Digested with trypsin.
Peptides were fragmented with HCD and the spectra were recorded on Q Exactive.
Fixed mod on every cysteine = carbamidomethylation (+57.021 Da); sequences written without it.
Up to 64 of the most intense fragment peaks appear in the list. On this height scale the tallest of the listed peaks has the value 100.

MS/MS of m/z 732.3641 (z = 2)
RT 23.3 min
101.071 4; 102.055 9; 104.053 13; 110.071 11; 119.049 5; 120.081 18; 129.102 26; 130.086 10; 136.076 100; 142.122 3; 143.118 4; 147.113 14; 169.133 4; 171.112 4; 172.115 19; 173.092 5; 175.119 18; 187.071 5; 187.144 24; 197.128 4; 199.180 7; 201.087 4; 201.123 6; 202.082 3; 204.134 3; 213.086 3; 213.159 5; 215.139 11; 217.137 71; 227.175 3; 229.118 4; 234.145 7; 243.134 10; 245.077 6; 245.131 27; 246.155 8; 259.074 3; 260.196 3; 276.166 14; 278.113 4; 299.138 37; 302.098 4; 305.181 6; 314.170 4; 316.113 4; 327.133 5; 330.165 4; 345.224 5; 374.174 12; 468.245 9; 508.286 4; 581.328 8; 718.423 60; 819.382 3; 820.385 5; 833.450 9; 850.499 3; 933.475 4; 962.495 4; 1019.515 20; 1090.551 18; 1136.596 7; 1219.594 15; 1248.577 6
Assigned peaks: 136.076 imm Y; 217.137 a2+; 718.423 y6+; 245.131 b2+; 1019.515 y9+; 175.119 y1+; 1090.551 y10+; 1219.594 y11+; 104.053 imm M; 374.174 b3+; 215.139 internal LE-CO; 243.134 internal LE; 833.450 y7+; 102.055 imm E; 246.155 y2+; 245.077 internal ED; 345.224 y3+; 173.092 internal EA-CO; 187.071 internal GE; 143.118 internal VA-CO; 962.495 y8+; 508.286 y4+; 302.098 internal GED; 314.170 internal LEA; 171.112 internal VA; 201.087 internal EA; 213.086 internal DP
Proposed sequence: MLEAGEDPLYVAR, 99%
Formula: C64H102N16O21S
Monoisotopic mass: 1462.7126 Da
Mass error: +0.7 ppm
Share of listed intensity explained: 60%
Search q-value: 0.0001
From protein: Replication-associated recombination protein A (COPRO5265_1250, B5Y9V9)
Position in protein: 285-297
Organism: Coprothermobacter proteolyticus
Measured neutral mass: 1462.714 Da